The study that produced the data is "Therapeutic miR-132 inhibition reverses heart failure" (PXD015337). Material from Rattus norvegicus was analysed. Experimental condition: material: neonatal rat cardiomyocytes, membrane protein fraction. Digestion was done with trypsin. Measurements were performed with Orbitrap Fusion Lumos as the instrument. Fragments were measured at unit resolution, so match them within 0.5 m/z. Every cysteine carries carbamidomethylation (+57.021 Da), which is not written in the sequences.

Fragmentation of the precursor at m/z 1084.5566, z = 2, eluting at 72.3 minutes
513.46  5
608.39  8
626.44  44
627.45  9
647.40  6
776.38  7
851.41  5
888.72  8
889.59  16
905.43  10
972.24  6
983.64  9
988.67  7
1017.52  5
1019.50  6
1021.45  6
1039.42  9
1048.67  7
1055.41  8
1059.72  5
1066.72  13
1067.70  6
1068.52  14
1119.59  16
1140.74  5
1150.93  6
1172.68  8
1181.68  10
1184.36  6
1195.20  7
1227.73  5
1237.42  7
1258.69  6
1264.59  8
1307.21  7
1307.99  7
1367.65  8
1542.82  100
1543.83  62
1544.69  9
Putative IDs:
#1 VTGAALIPPPGETALASSGQTTE 60%
Identified fragments: 513.46 -> b6; 608.39 -> b7-H2O; 626.44 -> b7; 627.45 -> b7 iso1; 889.59 -> a10; 1258.69 -> b14-NH3; 1542.82 -> y16; 1543.83 -> y16 iso1